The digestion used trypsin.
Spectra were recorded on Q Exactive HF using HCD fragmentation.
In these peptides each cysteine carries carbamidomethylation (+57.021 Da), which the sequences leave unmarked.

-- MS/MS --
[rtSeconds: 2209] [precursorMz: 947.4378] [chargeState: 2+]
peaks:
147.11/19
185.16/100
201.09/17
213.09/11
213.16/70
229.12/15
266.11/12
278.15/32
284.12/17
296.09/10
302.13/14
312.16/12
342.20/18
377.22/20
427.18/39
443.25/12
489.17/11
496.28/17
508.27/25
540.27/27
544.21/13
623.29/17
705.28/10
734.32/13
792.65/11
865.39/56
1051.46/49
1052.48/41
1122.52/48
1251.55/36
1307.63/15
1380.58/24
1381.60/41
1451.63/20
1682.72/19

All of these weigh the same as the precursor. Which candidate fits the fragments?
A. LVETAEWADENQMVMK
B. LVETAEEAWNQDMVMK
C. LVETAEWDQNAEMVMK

The peptide is LVETAEEAWNQDMVMK (B). Matching the b and y ions to the spectrum gives 10 for A, 14 for B and 10 for C.

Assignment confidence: almost certain
Peak identities: y1 = 147.11, a2 = 185.16, internal AE = 201.09, b2 = 213.16, internal VE = 229.12, y2 = 278.15, internal ETA-H2O = 284.12, internal ETA = 302.13, b3 = 342.20, y3 = 377.22, b4 = 443.25, b5-H2O = 496.28, y4 = 508.27, internal WNQD = 544.21, y5 = 623.29, y6-NH3 = 734.32, y7 = 865.39, y8 = 1051.46, y9 = 1122.52, y10 = 1251.55, y11 = 1380.58, y12 = 1451.63